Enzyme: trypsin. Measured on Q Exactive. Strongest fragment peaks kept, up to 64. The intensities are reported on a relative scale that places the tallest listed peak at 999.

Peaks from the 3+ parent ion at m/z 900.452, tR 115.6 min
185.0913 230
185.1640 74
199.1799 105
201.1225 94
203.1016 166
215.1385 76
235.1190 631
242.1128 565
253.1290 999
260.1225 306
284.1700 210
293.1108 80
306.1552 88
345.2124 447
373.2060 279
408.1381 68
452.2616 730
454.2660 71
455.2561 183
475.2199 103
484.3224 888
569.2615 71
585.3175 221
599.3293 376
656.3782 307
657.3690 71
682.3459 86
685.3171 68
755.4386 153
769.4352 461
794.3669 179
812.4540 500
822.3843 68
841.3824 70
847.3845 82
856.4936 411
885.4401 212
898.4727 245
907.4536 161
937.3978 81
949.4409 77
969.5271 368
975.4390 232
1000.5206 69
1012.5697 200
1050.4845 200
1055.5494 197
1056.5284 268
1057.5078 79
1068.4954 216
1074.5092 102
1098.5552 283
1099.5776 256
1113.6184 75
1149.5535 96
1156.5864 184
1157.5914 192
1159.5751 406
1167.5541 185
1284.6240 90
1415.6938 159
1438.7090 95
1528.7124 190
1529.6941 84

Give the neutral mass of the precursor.
The expression (m/z − 1.00728) × 3 evaluates to 2698.334 Da.

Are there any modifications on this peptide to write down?
None to report.

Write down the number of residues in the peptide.
It has 23 residues.

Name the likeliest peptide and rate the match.
1) IIDKDINPYVDEWEAEGIFPAHK, probability 0.99

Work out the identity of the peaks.
y4 452.26; b7 812.45; y7 769.44; y5 599.33; y9 969.53; y10 1098.56; y8 898.47; b5 585.32; y2 284.17; b9-NH3 1055.55; y13 1528.71; b8^2 455.26; b12 1415.69; a2 199.18; int. PYVD 475.22; y11 1284.62; int. PAH 306.16